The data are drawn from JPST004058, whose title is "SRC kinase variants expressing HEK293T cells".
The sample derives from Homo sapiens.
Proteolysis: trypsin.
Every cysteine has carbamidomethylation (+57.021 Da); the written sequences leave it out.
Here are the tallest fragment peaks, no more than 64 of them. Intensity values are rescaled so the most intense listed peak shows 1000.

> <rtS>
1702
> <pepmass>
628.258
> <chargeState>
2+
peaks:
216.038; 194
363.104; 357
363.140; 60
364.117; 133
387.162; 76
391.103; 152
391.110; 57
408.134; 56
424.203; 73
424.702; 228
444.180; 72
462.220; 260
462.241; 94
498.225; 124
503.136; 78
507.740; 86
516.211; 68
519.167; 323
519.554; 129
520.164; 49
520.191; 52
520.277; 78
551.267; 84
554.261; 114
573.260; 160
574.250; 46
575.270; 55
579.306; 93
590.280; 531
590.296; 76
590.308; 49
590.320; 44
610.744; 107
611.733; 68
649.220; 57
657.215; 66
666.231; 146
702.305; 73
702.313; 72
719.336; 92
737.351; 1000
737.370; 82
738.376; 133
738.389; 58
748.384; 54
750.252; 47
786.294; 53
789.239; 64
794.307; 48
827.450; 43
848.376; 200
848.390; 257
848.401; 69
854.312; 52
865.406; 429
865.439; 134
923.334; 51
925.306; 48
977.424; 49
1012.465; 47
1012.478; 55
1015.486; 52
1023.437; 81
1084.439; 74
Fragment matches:
- y4, 462.220
- y5, 590.280
- y6, 737.351
- y7, 865.406
- y8, 1012.478
- b2, 391.103
- b3, 519.167
- b4, 666.231
- b5, 794.307
- b6, 923.334
- y5-NH3, 573.260
- y6-H2O, 719.336
- y7-NH3, 848.376
- y7-H2O²⁺, 424.203
- y8-NH3²⁺, 498.225
- a1, 216.038
- a2, 363.104
Rank 1: Y(+79.97)FQFQEEGK (secure)
Mods: phosphorylation on Y1; Formula: C55H75N12O20P; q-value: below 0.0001; Source protein: Actin-related protein 2/3 complex subunit 2 (ARPC2, O15144); Observed mass: 1254.501 Da